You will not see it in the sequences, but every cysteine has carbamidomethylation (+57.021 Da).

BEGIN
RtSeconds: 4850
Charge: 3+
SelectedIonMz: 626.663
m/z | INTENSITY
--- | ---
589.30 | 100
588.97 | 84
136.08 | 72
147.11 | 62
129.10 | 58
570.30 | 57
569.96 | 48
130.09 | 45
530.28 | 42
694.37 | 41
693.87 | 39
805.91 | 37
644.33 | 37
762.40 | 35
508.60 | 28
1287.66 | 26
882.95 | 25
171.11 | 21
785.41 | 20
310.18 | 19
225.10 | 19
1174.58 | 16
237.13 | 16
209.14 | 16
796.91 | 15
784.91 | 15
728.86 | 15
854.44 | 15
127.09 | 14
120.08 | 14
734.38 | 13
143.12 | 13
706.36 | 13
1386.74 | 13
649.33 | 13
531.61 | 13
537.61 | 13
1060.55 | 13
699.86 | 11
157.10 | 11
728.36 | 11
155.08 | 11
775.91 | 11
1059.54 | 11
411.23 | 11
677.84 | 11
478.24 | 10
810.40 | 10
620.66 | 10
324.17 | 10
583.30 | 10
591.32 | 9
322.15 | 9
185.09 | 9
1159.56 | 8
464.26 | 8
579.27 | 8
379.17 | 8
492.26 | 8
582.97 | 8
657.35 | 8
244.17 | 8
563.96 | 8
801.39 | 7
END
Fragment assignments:
y1+ 147.11
y2+ 310.18
y3+ 411.23
y8+ 1059.54
y8++ 530.28
y9+ 1174.58
y10+ 1287.66
y10++ 644.33
y11++ 693.87
y12++ 762.40
y13++ 805.91
y13+++ 537.61
y14++ 854.44
y14+++ 569.96
y15++ 882.95
y15+++ 588.97
b2+ 171.11
b5+ 492.26
b6+ 591.32
b13++ 734.38
b14++ 784.91
y1-H2O+ 129.10
y1-NH3+ 130.09
y13-H2O++ 796.91
b14-H2O++ 775.91
a2+ 143.12
a5+ 464.26
precursor-H2O+++ 620.66
internal-GP-CO 127.09
internal-GP 155.08
internal-PS-CO 157.10
internal-PS 185.09
internal-HV-CO 209.14
internal-SH 225.10
internal-HV 237.13
internal-PSH 322.15
internal-SHV 324.17
internal-GPSH 379.17
internal-PSHVLD 649.33
immonium Y 136.08
y14+++ isotope 570.30
y15+++ isotope 589.30
y11++ isotope 694.37
b14++ isotope 785.41
y8+ isotope 1060.55
Peptide call: LGPSHVLDYLRSETYK
Posterior probability: 0.99
Modified residues: none | Formula: C85H132N22O26 | Calculated mass: 1876.9683 Da | Bond coverage: 11 of 15 | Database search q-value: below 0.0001 | Residues the ladder does not order: Y9-E13

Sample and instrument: The biological material was derived from Trichoplusia ni. enzyme=trypsin. Spectra were acquired by HCD fragmentation; the instrument was Orbitrap Exploris 480.